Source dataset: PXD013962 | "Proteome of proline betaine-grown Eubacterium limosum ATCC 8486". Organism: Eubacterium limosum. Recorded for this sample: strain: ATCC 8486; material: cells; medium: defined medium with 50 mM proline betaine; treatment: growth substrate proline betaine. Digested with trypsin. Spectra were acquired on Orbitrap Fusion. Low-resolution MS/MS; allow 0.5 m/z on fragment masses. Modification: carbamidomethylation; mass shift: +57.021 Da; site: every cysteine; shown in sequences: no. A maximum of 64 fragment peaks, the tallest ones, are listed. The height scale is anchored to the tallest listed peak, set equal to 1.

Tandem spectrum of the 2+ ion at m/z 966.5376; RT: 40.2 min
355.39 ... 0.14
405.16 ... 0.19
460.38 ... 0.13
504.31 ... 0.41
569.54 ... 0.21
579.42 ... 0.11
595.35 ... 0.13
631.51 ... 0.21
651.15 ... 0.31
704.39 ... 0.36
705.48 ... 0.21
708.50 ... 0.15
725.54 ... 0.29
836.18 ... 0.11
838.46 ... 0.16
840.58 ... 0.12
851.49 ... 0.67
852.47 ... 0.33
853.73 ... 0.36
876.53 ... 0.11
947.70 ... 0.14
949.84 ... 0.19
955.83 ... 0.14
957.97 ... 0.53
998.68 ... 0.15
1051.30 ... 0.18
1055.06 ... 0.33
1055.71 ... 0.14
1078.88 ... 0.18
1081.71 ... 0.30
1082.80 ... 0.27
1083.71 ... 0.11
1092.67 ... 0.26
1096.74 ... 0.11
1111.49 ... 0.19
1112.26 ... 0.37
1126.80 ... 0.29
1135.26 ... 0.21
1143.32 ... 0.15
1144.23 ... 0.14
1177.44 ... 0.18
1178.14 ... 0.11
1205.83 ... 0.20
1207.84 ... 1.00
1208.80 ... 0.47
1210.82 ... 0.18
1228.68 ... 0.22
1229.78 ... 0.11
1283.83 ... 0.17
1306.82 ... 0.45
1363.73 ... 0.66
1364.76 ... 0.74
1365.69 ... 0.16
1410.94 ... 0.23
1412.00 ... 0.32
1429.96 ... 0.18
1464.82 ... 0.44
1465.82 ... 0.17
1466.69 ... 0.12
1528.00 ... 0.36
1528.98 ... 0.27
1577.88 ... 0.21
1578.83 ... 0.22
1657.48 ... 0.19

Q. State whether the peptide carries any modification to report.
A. No modification to report.

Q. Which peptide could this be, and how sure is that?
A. LLQLTGVDQIFSIVEEK
Confidence in the match: confident, 99%

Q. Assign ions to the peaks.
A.
m/z 355.39: b3
m/z 405.16: y3
m/z 504.31: y4
m/z 569.54: b5
m/z 704.39: y6
m/z 705.48: y6 M+1
m/z 708.50: b7-NH3
m/z 725.54: b7
m/z 840.58: b8
m/z 851.49: y7
m/z 852.47: y7 M+1
m/z 853.73: y15++
m/z 957.97: precursor-H2O++
m/z 1081.71: b10
m/z 1092.67: y9
m/z 1207.84: y10
m/z 1208.80: y10 M+1
m/z 1210.82: b11-H2O
m/z 1228.68: b11
m/z 1229.78: b11 M+1
m/z 1306.82: y11
m/z 1363.73: y12
m/z 1410.94: b13-H2O
m/z 1464.82: y13
m/z 1465.82: y13 M+1
m/z 1528.00: b14
m/z 1528.98: b14 M+1
m/z 1577.88: y14
m/z 1578.83: y14 M+1

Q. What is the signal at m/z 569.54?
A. The peak at m/z 569.54 is the ion b5, which here means the first 5 residues (LLQLT), charge 1+.

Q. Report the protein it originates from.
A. Anti-sigma factor antagonist (B2M23_11780, A0AAC9QUH5), residues 87 to 103.